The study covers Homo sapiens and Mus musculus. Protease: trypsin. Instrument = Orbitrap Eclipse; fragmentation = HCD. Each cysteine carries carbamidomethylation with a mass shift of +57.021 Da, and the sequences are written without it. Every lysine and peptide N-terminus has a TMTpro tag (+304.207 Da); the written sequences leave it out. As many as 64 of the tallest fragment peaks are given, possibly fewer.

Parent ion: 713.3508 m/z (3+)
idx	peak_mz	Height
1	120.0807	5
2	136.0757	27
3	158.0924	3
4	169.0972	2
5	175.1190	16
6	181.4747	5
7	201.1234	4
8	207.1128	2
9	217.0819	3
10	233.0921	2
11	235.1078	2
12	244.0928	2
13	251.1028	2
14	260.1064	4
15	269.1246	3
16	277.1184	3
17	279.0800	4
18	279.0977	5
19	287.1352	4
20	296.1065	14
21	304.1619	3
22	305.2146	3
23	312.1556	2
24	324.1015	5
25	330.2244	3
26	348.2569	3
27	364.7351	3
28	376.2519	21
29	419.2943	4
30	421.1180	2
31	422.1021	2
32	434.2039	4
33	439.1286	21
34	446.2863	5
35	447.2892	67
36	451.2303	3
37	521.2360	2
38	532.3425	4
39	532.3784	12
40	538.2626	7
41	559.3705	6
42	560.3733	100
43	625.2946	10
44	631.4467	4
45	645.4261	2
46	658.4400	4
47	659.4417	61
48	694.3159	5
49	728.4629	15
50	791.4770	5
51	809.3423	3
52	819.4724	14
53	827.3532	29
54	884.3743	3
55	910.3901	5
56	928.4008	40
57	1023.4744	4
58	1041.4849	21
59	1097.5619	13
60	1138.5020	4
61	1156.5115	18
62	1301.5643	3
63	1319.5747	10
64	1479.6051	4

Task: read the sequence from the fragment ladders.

The uncharged mass of the precursor at m/z 713.3508 (3+) is 2137.031 Da.

y ladder as read from the C-terminus, with water plus a proton (19.018) as the base:
y1 175.1190: +156.1012 = R
y2 304.1619: +129.0429 = E
y3 451.2303: +147.0684 = F
y4 538.2626: +87.0323 = S
y5 625.2946: +87.0320 = S
y7 827.3532: +202.0586 = a mass that would fit A + M, or D + S
y8 928.4008: +101.0476 = T
y9 1041.4849: +113.0841 = L/I
y10 1156.5115: +115.0266 = D
y11 1319.5747: +163.0632 = Y
y12 1479.6051: +160.0304 = C(+57.02)
Taking the last y ion from MH+ leaves 658.43 = a stretch of undetermined residues

b series from the N-terminal end, starting value H+ (1.007):
b1 376.2519: +375.2446 = A with the terminal +304.21
b2 447.2892: +71.0373 = A
b3 560.3733: +113.0841 = L/I
b4 659.4417: +99.0684 = V
b5 819.4724: +160.0307 = C(+57.02)
b7 1097.5619: +278.0895 = a mass that would fit D + Y, or F + M, or M + M(+15.99)

So far the sequence reads AALVCYDLT[202.0586 Da]SSFER, with masses in place of the unread parts. I and L are not distinguished.

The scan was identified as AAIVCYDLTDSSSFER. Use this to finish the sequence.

202.0586 = DS (calculated 202.059)
Peptide mass: 2137.032 Da (calculated).

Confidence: firm
Identified fragments: immonium F (120.0807), immonium Y (136.0757), y1-NH3 (158.0924), y1 (175.1190), internal-SF-CO (207.1128), internal-TD (217.0819), internal-SF (235.1078), internal-YD-CO (251.1028), internal-VC (260.1064), internal-FE (277.1184), internal-YD (279.0977), y2-NH3 (287.1352), internal-CY-CO (296.1065), y2 (304.1619), tag ion (305.2146), internal-CY (324.1015), a1 (348.2569), b1 (376.2519), a2 (419.2943), y3-NH3 (434.2039), internal-CYD (439.1286), b2 (447.2892), y3 (451.2303), a3 (532.3784), y4 (538.2626), b3 (560.3733), y5 (625.2946), a4 (631.4467), b4 (659.4417), y6-H2O (694.3159), a5 (791.4770), y7-H2O (809.3423), b5 (819.4724), y7 (827.3532), y8-H2O (910.3901), y8 (928.4008), y9-H2O (1023.4744), y9 (1041.4849), b7 (1097.5619), y10-H2O (1138.5020), y10 (1156.5115), y11-H2O (1301.5643), y11 (1319.5747), y12 (1479.6051)